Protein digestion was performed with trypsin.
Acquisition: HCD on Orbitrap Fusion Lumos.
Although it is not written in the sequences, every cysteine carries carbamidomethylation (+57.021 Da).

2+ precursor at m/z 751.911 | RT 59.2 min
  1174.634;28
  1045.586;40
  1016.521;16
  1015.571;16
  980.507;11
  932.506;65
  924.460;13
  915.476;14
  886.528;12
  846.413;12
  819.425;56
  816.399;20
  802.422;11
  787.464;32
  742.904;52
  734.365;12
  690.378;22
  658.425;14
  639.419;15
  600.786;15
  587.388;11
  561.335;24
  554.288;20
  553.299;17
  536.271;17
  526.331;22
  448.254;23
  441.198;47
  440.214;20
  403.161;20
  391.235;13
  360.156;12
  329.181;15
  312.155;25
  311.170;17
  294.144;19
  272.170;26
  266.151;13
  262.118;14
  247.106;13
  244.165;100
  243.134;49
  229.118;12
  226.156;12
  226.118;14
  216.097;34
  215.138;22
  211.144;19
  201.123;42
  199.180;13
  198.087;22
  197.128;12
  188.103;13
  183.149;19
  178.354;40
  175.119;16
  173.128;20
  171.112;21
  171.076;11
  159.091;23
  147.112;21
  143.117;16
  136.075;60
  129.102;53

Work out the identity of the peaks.
y1 = 147.112, y2 = 244.165, y3 = 391.235, y4 = 448.254, y5 = 561.335, y6 = 690.378, y7 = 819.425, y8 = 932.506, y9 = 1045.586, y10 = 1174.634, b2 = 216.097, b3 = 329.181, y1-H2O = 129.102, y2-H2O = 226.156, y8-NH3 = 915.476, b2-H2O = 198.087, b3-H2O = 311.170, b3-NH3 = 312.155, b4-H2O = 440.214, b4-NH3 = 441.198, b5-H2O = 553.299, b8-H2O = 924.460, a2 = 188.103, precursor-H2O²⁺ = 742.904, int SL-CO = 173.128, int SL = 201.123, int LE-CO = 215.138, int LE = 243.134

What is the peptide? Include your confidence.
QSLELLEELGFPK - 0.99
Probably co-isolated: VAPAYHLYTPQEVEAVISRL (3+), giving b2 = 171.112, y5 = 587.388, y6 = 658.425, y7 = 787.464, y8 = 886.528, y9 = 1015.571, b9 = 1016.521